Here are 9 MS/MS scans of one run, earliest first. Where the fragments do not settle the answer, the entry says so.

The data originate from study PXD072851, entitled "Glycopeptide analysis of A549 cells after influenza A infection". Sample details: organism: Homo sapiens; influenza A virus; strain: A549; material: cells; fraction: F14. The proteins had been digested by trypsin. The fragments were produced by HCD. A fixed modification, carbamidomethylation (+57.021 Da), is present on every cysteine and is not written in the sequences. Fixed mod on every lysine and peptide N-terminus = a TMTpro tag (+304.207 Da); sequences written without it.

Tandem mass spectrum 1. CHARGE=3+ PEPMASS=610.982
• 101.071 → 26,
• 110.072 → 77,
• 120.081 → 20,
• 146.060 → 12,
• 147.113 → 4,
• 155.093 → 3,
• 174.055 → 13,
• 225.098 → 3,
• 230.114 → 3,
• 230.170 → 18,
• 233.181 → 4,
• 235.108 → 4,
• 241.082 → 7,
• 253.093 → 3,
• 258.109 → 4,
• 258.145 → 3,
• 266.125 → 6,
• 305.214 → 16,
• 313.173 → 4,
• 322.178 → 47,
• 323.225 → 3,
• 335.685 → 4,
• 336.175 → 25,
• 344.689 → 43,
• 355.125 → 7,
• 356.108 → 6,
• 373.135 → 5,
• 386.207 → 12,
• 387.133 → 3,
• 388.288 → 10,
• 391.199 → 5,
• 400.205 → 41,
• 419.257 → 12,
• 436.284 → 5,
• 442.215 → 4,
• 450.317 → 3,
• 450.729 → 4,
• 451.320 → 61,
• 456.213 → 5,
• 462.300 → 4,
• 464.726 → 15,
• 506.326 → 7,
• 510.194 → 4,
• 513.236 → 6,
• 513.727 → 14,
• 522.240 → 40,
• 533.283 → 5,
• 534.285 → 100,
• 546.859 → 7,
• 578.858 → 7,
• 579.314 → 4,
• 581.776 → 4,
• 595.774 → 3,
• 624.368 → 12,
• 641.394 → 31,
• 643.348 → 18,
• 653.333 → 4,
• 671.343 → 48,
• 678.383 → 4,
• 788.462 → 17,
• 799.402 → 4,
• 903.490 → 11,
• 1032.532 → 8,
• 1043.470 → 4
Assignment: NDHQEDFW[+3.9949]K
Estimated confidence: 90%
Modified residues: oxidation to kynurenine on W8 | Formula: C69[13C]14H121N17[15N]4O25 | Source protein: Aminopeptidase B (RNPEP, Q9H4A4) | Protein positions: 582-590
Ion assignments: 451.320: y1; 641.394: y2; 788.462: y3; 903.490: y4; 1032.532: y5; 419.257: b1; 534.285: b2; 671.343: b3; 336.175: b3(2+); 799.402: b4; 400.205: b4(2+); 464.726: b5(2+); 1043.470: b6; 522.240: b6(2+); 595.774: b7(2+); 624.368: y2-NH3; 653.333: b3-H2O; 391.199: b4-H2O(2+); 456.213: b5-NH3(2+); 513.236: b6-H2O(2+); 513.727: b6-NH3(2+); 643.348: a3; 225.098: internal-DH-CO; 230.114: internal-QE-CO; 253.093: internal-DH; 258.109: internal-QE; 266.125: internal-HQ; 355.125: internal-QED-H2O; 373.135: internal-QED; 510.194: internal-DHQE; 101.071: imm Q; 110.072: imm H; 120.081: imm F; 305.214: whole tag

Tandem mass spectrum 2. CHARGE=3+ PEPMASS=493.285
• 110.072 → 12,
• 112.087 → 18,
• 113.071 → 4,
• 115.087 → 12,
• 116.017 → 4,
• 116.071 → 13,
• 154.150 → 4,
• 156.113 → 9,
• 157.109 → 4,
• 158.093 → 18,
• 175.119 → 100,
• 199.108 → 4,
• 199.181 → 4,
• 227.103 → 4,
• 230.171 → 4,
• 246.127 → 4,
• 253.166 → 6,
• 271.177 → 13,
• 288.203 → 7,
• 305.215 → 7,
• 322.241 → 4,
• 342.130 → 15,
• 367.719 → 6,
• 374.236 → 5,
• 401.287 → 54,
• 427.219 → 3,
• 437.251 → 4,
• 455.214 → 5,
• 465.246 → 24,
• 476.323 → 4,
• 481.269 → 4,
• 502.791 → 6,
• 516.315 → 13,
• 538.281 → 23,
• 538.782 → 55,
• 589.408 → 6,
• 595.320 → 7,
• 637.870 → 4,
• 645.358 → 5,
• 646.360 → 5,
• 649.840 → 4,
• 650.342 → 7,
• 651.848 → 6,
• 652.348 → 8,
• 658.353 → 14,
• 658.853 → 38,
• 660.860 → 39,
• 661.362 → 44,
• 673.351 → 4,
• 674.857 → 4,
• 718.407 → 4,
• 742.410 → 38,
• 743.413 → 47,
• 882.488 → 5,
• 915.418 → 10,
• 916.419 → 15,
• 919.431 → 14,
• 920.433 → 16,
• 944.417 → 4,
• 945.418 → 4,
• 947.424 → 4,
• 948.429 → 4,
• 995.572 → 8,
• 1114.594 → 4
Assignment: CLRPEDILR as its M+2 isotope
Estimated confidence: 99%
Modified residues: only the fixed ones | Formula: C57[13C]7H111N17[15N]2O18S | Source protein: DNA-directed RNA polymerase I subunit RPA1 (POLR1A, O95602) | Protein positions: 1332-1340
Ion assignments: 175.119: y1; 288.203: y2; 401.287: y3; 516.315: y4; 645.358: y5; 742.410: y6; 465.246: b1; 367.719: b3(2+); 538.281: b6(2+); 157.109: y1-H2O; 158.093: y1-NH3; 271.177: y2-NH3; 437.251: a1; 342.130: internal-PED; 455.214: internal-PEDI; 112.087: imm R-NH3; 305.215: whole tag; 538.782: b6(2+) isotope; 646.360: y5 isotope; 743.413: y6 isotope

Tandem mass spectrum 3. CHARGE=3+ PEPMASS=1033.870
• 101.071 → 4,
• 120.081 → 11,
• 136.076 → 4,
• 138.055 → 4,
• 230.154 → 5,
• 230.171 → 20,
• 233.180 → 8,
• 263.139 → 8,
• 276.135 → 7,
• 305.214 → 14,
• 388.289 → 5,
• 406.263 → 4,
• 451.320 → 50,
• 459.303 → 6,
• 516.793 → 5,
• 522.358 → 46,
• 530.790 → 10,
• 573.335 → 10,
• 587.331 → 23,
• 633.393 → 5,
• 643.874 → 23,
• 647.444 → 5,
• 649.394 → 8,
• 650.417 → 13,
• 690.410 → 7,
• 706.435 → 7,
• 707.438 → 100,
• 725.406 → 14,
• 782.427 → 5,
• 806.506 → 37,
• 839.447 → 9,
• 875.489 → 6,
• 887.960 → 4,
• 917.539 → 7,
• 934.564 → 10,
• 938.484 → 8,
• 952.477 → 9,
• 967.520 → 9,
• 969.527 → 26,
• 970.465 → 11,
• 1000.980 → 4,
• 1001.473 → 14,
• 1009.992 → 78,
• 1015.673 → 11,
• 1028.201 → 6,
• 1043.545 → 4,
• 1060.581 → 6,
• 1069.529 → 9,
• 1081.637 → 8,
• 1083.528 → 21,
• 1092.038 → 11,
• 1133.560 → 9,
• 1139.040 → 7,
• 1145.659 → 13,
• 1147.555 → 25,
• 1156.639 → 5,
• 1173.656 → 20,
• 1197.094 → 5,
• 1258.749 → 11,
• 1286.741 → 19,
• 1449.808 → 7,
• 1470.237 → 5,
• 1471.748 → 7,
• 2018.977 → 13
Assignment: TSRPENAIIYNNN[-17.0265]EDFQVGQAK
Estimated confidence: 70%
Could also be: another sequence or form (30%)
Ion assignments: 451.320: y1; 522.358: y2; 650.417: y3; 707.438: y4; 806.506: y5; 934.564: y6; 1081.637: y7; 406.263: b1; 649.394: b3; 875.489: b5; 1060.581: b7; 530.790: b7(2+); 1173.656: b8; 587.331: b8(2+); 1286.741: b9; 643.874: b9(2+); 1449.808: b10; 725.406: b10(2+); 782.427: b11(2+); 839.447: b12(2+); 887.960: b13(2+); 952.477: b14(2+); 2018.977: b15; 1009.992: b15(2+); 1083.528: b16(2+); 1147.555: b17(2+); 1197.094: b18(2+); 633.393: y3-NH3; 690.410: y4-NH3; 917.539: y6-NH3; 1043.545: b7-NH3; 1156.639: b8-NH3; 1000.980: b15-H2O(2+); 1001.473: b15-NH3(2+); 1139.040: b17-NH3(2+); 1145.659: a8; 1258.749: a9; 1028.201: precursor-NH3(3+); 276.135: internal-FQ; 101.071: imm Q; 120.081: imm F; 136.076: imm Y; 305.214: whole tag

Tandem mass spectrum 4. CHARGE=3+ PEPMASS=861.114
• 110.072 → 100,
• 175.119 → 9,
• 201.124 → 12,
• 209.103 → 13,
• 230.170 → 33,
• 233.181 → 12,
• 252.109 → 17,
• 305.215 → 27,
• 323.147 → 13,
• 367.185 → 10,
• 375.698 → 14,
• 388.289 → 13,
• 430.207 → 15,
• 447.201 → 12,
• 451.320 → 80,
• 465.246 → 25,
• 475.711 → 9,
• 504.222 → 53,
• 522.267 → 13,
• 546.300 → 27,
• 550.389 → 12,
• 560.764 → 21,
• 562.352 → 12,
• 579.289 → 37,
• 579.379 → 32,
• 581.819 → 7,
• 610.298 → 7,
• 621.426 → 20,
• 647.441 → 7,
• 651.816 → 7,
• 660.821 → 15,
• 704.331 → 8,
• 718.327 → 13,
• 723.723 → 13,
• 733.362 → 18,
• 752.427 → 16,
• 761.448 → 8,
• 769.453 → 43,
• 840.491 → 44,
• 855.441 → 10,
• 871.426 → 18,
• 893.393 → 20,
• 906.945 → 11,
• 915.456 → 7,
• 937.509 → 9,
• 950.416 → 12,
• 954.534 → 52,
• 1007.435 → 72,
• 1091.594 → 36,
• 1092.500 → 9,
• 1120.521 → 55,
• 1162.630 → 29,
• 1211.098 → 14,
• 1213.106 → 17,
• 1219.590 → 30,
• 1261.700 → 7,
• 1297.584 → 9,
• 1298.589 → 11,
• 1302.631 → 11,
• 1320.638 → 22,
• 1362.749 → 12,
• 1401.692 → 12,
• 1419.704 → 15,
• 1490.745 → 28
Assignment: CGGPGCGGLVTVAHNAW[+3.9949]QK
Estimated confidence: 90%
Modified residues: oxidation to kynurenine on W17 | Formula: C98[13C]14H179N29[15N]4O32S2 | Source protein: Laminin subunit beta-1 (LAMB1, P07942) | Protein positions: 1425-1443
Ion assignments: 451.320: y1; 579.379: y2; 769.453: y3; 840.491: y4; 954.534: y5; 1091.594: y6; 546.300: y6(2+); 1162.630: y7; 581.819: y7(2+); 1261.700: y8; 1362.749: y9; 465.246: b1; 522.267: b2; 579.289: b3; 733.362: b5; 893.393: b6; 950.416: b7; 1007.435: b8; 1120.521: b9; 1219.590: b10; 1320.638: b11; 1419.704: b12; 1490.745: b13; 871.426: b15(2+); 906.945: b16(2+); 562.352: y2-NH3; 752.427: y3-NH3; 937.509: y5-NH3; 1302.631: b11-H2O; 1401.692: b12-H2O; 855.441: precursor-NH3(3+); 201.124: internal-VT; 209.103: internal-AH; 252.109: internal-HN; 323.147: internal-AHN; 504.222: internal-NAW[+3.9949]Q; 110.072: imm H; 305.215: whole tag

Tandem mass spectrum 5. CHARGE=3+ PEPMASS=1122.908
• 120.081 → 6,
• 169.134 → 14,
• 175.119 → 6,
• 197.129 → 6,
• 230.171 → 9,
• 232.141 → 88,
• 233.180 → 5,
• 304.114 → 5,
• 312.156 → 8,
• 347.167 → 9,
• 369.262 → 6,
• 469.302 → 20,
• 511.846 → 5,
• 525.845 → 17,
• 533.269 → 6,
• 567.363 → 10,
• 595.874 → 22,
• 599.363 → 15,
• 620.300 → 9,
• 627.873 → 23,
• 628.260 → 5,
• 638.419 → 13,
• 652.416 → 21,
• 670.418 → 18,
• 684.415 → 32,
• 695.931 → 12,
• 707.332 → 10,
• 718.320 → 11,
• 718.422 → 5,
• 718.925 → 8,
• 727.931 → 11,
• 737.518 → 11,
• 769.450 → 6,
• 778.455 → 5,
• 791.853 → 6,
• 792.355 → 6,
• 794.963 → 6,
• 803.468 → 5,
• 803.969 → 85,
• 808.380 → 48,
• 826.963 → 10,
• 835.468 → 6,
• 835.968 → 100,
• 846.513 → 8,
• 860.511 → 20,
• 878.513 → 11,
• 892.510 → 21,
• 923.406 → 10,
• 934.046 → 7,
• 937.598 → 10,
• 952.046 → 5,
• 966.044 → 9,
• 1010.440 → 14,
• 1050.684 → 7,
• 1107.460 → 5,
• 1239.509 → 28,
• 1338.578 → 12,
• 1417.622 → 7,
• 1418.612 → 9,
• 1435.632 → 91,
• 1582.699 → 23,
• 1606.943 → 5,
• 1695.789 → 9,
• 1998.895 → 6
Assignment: KAELM[+15.9949]GISTDIFPVDNSDTSSSVDGR as its M+1 isotope
Estimated confidence: 99%
Modified residues: oxidation on M5 | Formula: C130[13C]14H235N33[15N]4O52S | Source protein: PHD finger protein 14 (PHF14, O94880) | Protein positions: 582-607
Ion assignments: 175.119: y1; 232.141: y2; 347.167: y3; 533.269: y5; 620.300: y6; 707.332: y7; 808.380: y8; 923.406: y9; 1010.440: y10; 1239.509: y12; 1338.578: y13; 1435.632: y14; 718.320: y14(2+); 1582.699: y15; 791.853: y15(2+); 1695.789: y16; 1998.895: y19; 737.518: b1; 369.262: b1(2+); 937.598: b3; 469.302: b3(2+); 1050.684: b4; 525.845: b4(2+); 599.363: b5(2+); 627.873: b6(2+); 684.415: b7(2+); 727.931: b8(2+); 778.455: b9(2+); 835.968: b10(2+); 892.510: b11(2+); 966.044: b12(2+); 1107.460: y11-NH3; 1417.622: y14-H2O; 1418.612: y14-NH3; 718.925: b8-H2O(2+); 769.450: b9-H2O(2+); 826.963: b10-H2O(2+); 169.134: internal-PV-CO; 197.129: internal-PV; 304.114: internal-STD; 312.156: internal-PVD; 628.260: internal-PVDNSD; 120.081: imm F; 792.355: y15(2+) isotope

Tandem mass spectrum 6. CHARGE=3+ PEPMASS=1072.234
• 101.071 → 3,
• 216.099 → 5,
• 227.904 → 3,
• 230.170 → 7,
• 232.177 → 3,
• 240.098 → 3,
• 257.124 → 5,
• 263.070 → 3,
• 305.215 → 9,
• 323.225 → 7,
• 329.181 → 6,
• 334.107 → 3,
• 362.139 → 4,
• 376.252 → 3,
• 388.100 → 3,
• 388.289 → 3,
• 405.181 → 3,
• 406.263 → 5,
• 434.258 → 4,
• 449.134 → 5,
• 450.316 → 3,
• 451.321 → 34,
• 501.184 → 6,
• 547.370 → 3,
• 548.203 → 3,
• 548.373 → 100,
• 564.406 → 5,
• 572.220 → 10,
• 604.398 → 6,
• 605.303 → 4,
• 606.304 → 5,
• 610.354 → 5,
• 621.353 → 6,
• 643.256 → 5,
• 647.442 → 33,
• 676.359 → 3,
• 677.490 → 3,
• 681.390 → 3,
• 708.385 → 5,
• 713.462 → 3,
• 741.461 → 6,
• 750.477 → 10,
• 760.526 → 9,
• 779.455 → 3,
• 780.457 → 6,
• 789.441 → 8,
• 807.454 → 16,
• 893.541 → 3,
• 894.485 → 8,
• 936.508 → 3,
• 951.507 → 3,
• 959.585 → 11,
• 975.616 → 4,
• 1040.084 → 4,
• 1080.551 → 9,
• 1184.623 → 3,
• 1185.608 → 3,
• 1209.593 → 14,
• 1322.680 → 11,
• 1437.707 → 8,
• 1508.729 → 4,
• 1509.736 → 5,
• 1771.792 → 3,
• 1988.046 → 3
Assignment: TSQSVSGEEIDAM[+15.9949]DVQQLSQIVPK as its M+1 isotope
Estimated confidence: 98%
Modified residues: oxidation on M13 | Formula: C124[13C]14H231N31[15N]4O49S | Source protein: Calcium-transporting ATPase type 2C member 1 (ATP2C1, P98194) | Protein positions: 590-613
Ion assignments: 451.321: y1; 548.373: y2; 647.442: y3; 760.526: y4; 975.616: y6; 406.263: b1; 621.353: b3; 708.385: b4; 807.454: b5; 894.485: b6; 951.507: b7; 1080.551: b8; 1209.593: b9; 1322.680: b10; 1437.707: b11; 1508.729: b12; 789.441: b5-H2O; 779.455: a5; 216.099: internal-SQ; 257.124: internal-QQ; 263.070: internal-M[+15.9949]D; 329.181: internal-QLS; 334.107: internal-DAM[+15.9949]; 362.139: internal-M[+15.9949]DV; 449.134: internal-DAM[+15.9949]D; 101.071: imm Q; 305.215: whole tag; 780.457: a5 isotope; 1509.736: b12 isotope

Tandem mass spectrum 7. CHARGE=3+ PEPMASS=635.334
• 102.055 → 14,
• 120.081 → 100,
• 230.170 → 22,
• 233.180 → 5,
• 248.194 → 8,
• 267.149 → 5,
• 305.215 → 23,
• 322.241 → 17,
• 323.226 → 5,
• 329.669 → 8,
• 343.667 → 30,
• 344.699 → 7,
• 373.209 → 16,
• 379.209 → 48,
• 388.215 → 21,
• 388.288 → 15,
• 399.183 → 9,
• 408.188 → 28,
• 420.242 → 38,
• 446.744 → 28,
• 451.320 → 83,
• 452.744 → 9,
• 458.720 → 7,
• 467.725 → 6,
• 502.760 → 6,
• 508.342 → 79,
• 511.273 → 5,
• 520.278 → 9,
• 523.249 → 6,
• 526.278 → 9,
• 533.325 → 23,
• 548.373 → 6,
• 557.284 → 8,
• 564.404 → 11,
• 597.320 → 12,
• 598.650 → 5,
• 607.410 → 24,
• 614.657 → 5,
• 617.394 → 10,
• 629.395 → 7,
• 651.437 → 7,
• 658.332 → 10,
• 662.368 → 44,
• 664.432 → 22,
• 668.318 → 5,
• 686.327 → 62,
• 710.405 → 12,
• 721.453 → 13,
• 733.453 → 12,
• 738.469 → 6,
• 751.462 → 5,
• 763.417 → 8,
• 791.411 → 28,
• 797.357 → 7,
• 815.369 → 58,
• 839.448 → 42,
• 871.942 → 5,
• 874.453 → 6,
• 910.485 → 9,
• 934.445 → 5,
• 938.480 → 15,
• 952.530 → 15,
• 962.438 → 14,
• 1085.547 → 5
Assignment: no peptide assigned

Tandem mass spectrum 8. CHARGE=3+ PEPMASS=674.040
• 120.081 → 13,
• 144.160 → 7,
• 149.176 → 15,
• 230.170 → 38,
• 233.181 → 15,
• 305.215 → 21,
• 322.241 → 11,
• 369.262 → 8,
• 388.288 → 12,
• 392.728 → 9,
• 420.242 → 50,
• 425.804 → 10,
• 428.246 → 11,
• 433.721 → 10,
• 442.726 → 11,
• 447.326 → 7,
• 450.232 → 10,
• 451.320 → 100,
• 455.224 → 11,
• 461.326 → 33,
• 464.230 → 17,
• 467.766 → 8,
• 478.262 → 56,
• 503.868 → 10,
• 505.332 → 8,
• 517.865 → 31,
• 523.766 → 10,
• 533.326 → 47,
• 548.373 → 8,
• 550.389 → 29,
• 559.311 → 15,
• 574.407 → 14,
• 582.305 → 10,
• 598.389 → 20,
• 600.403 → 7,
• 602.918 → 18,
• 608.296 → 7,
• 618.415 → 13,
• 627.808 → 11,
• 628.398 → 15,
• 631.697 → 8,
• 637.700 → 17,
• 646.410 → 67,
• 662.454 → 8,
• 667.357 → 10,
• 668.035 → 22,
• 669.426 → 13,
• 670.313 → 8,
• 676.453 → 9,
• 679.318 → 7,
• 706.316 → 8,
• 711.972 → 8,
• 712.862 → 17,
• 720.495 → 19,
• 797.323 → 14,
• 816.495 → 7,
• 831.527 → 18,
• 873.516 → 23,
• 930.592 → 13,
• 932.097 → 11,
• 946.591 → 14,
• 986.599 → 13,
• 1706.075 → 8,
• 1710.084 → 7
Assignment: DLLPCFPEGLVK with an aluminium ion in place of three protons (+23.958 Da) (unlocalised)
Estimated confidence: 90%
Source protein: RRP12-like protein (RRP12, Q5JTH9) | Protein positions: 313-324
Ion assignments: 451.320: y1; 550.389: y2; 720.495: y4; 559.311: y7(2+); 420.242: b1; 533.326: b2; 646.410: b3; 428.246: y5-H2O(2+); 628.398: b3-H2O; 505.332: a2; 618.415: a3; 668.035: precursor-H2O(3+); 120.081: imm F; 305.215: whole tag

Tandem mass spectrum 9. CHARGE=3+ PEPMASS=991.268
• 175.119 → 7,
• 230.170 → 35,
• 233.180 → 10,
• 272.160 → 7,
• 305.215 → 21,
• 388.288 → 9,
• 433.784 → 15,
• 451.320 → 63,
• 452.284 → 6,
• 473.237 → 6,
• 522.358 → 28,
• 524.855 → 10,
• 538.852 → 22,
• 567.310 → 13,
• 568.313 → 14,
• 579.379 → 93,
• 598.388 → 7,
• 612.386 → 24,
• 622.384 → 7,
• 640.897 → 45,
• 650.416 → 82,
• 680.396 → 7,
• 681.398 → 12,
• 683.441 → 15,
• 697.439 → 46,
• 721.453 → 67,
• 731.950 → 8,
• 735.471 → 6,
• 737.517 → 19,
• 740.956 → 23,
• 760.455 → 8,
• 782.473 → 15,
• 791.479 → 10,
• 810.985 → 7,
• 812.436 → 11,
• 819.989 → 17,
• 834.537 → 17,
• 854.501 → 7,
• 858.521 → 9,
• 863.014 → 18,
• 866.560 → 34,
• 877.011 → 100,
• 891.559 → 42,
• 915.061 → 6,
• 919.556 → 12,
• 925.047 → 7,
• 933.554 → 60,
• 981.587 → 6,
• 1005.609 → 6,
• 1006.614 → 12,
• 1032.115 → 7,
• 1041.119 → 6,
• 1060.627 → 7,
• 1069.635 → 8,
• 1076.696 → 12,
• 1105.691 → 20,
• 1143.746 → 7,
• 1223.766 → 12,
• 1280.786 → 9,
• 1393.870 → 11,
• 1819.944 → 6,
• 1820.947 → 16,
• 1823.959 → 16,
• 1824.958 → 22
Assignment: KEPLFGISTGNLITGLAAGAK as its M+1 isotope
Estimated confidence: 99%
Modified residues: only the fixed ones | Formula: C117[13C]21H231N27[15N]6O37 | Source protein: Carbamoyl-phosphate synthase [ammonia], mitochondrial (CPS1, P31327) | Protein positions: 287-307
Ion assignments: 451.320: y1; 522.358: y2; 579.379: y3; 650.416: y4; 721.453: y5; 834.537: y6; 891.559: y7; 1105.691: y9; 737.517: b1; 866.560: b2; 433.784: b2(2+); 1076.696: b4; 538.852: b4(2+); 1223.766: b5; 612.386: b5(2+); 1280.786: b6; 640.897: b6(2+); 1393.870: b7; 697.439: b7(2+); 740.956: b8(2+); 791.479: b9(2+); 819.989: b10(2+); 877.011: b11(2+); 933.554: b12(2+); 731.950: b8-H2O(2+); 782.473: b9-H2O(2+); 810.985: b10-H2O(2+); 925.047: b12-NH3(2+); 981.587: b13-NH3(2+); 1032.115: b14-NH3(2+); 272.160: internal-ITG; 305.215: whole tag